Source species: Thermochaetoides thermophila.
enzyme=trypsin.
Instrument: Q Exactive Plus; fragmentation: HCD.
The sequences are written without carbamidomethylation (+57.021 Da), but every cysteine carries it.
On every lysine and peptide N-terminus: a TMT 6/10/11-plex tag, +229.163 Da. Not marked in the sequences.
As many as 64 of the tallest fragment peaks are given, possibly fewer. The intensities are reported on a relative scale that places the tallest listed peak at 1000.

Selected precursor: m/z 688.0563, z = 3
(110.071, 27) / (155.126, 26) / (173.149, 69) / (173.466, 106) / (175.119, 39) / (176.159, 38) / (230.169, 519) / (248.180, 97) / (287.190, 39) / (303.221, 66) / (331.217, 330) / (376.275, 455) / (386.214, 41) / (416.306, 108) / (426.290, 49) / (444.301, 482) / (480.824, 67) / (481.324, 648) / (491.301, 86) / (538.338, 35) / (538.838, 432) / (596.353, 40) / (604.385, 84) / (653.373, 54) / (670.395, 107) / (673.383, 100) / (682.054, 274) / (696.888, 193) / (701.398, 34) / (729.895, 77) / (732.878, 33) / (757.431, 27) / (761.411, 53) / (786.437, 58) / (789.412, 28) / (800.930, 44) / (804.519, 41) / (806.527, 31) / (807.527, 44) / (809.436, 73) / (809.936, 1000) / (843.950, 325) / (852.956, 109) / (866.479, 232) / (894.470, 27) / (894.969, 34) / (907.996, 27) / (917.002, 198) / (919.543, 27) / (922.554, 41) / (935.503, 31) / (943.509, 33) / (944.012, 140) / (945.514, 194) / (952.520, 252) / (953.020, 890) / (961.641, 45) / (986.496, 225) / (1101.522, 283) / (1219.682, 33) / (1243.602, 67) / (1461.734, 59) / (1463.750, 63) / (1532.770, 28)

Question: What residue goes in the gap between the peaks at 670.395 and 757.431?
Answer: gap=87.036; residue=serine (S); residue mass=87.032

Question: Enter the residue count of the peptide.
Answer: Length: 12 residues.

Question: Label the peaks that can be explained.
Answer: y(1) 376.275, y(2) 491.301, y(3) 604.385, y(4) 961.641, y(4)^2 481.324, y(5)^2 538.838, y(6)^2 596.353, y(7)^2 653.373, y(8)^2 696.888, y(9)^2 761.411, y(10)^2 809.936, y(11)^2 866.479, b(1) 331.217, b(2) 444.301, b(4) 670.395, b(5) 757.431, b(7) 986.496, b(8) 1101.522, b(9)^2 729.895, b(10)^2 786.437, b(11)^2 843.950, y(10)-H2O^2 800.930, b(2)-H2O 426.290, a(1) 303.221, a(2) 416.306, p-H2O^3 682.054, int DDKL 701.398, tag ion 230.169

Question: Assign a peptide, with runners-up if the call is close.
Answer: {"TLPESNDDKLDK": "very high"}

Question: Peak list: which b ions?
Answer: b1, b2, b4, b5, b7, b8, b9, b10 and b11.

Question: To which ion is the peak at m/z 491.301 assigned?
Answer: At m/z 491.301: y(2), corresponding to the last 2 residues (DK), charge 1+.

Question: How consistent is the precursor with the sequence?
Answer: The computed m/z is 688.0594; the error is therefore -4.4 ppm.

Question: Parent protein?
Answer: Uncharacterized protein (CTHT_0037280, G0S7X0, Chaetomium thermophilum), residues 357 to 368.